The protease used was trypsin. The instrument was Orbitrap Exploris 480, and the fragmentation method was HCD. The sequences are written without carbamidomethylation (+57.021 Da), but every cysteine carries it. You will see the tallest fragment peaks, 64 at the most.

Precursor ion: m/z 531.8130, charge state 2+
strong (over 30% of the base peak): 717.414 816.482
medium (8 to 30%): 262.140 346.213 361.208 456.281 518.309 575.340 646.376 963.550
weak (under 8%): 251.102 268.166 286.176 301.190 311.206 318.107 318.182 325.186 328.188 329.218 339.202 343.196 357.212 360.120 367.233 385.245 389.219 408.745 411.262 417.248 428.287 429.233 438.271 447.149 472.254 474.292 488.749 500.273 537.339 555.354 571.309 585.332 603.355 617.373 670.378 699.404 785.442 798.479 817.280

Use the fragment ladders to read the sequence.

Precursor m/z 531.8130 at 2+ works out to 1061.611 Da neutral mass.

From a start of water plus a proton (19.018), the y ions read from the C-terminal end:
y2 262.140: +243.122 = a mass that would fit D + K, or R + S
y3 361.208: +99.068 = V
y4 474.292: +113.084 = L/I
y5 575.340: +101.048 = T
y6 646.376: +71.036 = A
y7 717.414: +71.038 = A
y8 816.482: +99.068 = V
y9 963.550: +147.068 = F
The whole peptide (MH+) lies 99.07 above the last y ion, matching V

b series from the N-terminal end, starting value H+ (1.007):
b ion 346.213: +345.206 = residues left unassigned
b ion 417.248: +71.035 = A

So far the sequence reads VFVAATLV{243.122}, with masses in place of the unread parts. L stands for leucine or isoleucine, which have the same mass.

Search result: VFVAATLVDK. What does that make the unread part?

- DK: calculated 243.122, observed 243.122
The peptide's calculated mass is 1061.612 Da.

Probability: 0.99
Peaks accounted for:
y2: 262.140
y3: 361.208
y4: 474.292
y5: 575.340
y6: 646.376
y7: 717.414
y8: 816.482
y8^2: 408.745
y9: 963.550
b3: 346.213
b4: 417.248
y3-H2O: 343.196
y4-H2O: 456.281
y7-H2O: 699.404
y8-H2O: 798.479
internal ATL-H2O: 268.166
internal ATL: 286.176
internal FVA: 318.182
internal LVD: 328.188
internal AATL: 357.212
internal ATLV: 385.245
internal FVAA: 389.219
internal TLVD: 429.233